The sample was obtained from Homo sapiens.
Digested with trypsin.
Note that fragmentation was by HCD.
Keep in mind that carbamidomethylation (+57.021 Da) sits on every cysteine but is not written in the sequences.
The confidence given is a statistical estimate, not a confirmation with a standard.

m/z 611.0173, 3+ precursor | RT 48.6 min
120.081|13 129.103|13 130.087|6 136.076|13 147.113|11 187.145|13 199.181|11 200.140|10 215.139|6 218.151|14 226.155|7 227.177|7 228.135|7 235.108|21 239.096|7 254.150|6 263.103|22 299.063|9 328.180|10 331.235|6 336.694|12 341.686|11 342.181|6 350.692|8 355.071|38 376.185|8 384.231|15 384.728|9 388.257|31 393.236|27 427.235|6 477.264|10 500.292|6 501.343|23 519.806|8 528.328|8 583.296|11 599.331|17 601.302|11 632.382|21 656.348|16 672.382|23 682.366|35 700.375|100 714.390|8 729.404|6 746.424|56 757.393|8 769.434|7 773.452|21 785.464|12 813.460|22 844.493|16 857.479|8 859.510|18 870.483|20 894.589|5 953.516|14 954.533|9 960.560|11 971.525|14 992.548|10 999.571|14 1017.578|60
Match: [Acetyl]-TLKTNTIGTLNMLGLAK
Conf.: 95%
Not ruled out: none in contention
Bond coverage: 11 of 16
Protein match: UDP-glucuronic acid decarboxylase 1 (UXS1, Q8NBZ7)
Taxon: Homo sapiens
Neutral mass: 1830.030 Da
Residues whose order the peaks leave open: L2-I7
Peak annotations:
  129.103 y1-H2O
  130.087 y1-NH3
  147.113 y1
  200.140 y2-H2O
  218.151 y2
  331.235 y3
  388.257 y4
  500.292 y10-H2O²⁺
  501.343 y5
  632.382 y6
  729.404 y7-NH3
  746.424 y7
  844.493 y16²⁺
  859.510 y8
  954.533 b9-H2O
  960.560 y9
  999.571 y10-H2O
  1017.578 y10